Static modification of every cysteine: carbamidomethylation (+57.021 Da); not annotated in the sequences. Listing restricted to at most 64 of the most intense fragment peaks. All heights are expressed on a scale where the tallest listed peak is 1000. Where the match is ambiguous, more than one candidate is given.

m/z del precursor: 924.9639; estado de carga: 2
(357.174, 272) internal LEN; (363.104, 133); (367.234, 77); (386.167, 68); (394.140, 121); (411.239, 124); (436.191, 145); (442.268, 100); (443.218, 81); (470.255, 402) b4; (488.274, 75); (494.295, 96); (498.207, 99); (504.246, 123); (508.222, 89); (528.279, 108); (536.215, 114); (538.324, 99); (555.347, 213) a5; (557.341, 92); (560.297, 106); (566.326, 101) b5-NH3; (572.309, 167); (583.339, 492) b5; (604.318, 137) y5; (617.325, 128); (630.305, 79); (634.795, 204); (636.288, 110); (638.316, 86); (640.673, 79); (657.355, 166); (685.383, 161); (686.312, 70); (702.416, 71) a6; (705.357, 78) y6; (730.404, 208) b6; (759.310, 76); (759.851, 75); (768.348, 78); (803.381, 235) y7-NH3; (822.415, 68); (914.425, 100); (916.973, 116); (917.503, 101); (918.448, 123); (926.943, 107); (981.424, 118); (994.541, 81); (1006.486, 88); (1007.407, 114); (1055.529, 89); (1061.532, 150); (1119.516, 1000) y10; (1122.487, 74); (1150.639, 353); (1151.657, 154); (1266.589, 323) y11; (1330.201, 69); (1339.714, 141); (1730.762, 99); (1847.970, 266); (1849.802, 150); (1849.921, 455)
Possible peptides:
1. LLENIFPSDDTTNELK (90%)
Formula: C81H129N19O30 | Precursor error: -1.1 ppm | Bond coverage: 5 of 15 | Source protein: Fibrous sheath-interacting protein 2 (Fsip2, A2ARZ3) | Position in protein: 5136-5151 | Residues the ladder does not order: L1-N4, P7-D10, T12-K16

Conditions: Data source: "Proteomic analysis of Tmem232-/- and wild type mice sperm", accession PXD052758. The biological source of the sample is Mus musculus. Digest: trypsin. Instrument for these spectra: timsTOF Pro. Where isotope peaks gave a fragment's charge, it was converted to its singly charged m/z.